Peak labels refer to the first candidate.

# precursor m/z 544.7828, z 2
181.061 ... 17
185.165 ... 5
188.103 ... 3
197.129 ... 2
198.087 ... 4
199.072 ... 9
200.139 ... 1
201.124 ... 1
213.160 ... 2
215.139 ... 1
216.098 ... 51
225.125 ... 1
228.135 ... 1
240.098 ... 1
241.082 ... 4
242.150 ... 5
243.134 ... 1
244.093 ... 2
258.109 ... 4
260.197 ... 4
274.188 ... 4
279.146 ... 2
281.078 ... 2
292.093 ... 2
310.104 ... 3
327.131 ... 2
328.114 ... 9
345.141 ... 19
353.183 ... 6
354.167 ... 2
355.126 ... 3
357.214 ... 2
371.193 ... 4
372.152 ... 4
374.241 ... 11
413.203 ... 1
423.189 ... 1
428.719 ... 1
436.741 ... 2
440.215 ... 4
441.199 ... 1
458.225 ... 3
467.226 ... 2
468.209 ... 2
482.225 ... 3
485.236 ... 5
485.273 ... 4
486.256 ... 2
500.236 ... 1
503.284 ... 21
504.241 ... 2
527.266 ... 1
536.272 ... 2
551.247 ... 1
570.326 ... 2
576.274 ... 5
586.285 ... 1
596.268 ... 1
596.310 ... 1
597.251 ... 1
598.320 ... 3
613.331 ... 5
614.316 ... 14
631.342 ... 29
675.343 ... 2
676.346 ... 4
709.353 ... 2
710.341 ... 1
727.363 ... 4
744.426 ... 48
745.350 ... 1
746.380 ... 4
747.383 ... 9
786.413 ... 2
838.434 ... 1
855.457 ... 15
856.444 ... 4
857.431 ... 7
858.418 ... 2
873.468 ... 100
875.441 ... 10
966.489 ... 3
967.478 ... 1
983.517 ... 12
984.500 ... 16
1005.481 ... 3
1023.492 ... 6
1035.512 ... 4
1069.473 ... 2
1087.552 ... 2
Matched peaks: {"y2 +IK": 260.197, "y3 +N": 374.241, "y4 +E": 503.284, "y5 +Q": 631.342, "y6 +L": 744.426, "y7 +E": 873.468, "b2 +SQ": 216.098, "b3 +E": 345.141, "b4 +L": 458.225, "b5 +Q": 586.285, "y3-17": 357.214, "y4-18": 485.273, "y4-17": 486.256, "y5-18": 613.331, "y5-17": 614.316, "y7-18": 855.457, "y7-17": 856.444, "y8-18": 983.517, "y8-17": 984.500, "b2-18": 198.087, "b2-17": 199.072, "b3-18": 327.131, "b3-17": 328.114, "b4-18": 440.215, "b4-17": 441.199, "a2": 188.103, "p-17(2+)": 536.272, "internal NI-28": 200.139, "internal EL-28": 215.139, "internal EL-18": 225.125, "internal NI": 228.135, "internal QE-18": 240.098, "internal LQ": 242.150, "internal EL": 243.134, "internal EN": 244.093, "internal QE": 258.109, "internal QEL-18": 353.183, "internal QEL": 371.193, "internal QEN": 372.152, "internal LQEN": 485.236, "internal ELQE": 500.236}
Leading candidate: SQELQENIK
Match confidence: 0.99
Next best: -
Formula: C45H77N13O18
Matched intensity: 75%
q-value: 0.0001
Protein's organism: Saccharomyces cerevisiae
Measured neutral mass: 1087.551 Da

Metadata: Taxon: Saccharomyces cerevisiae. Strep-Tactin affinity pull-down eluates reduced (TCEP), alkylated (IAA), S-trap tryptic digestion, OASIS desalting; nano-LC C18 (50 cm) 90 min gradient, data-dependent HCD on Orbitrap Fusion Lumos. The sample: material: affinity pull-down eluate. Peptides were produced with trypsin as the protease. Mass spectrometer used: Orbitrap Fusion Lumos. These are deconvoluted peaks, so an ion of higher charge, the precursor included, can appear at its 1+ m/z.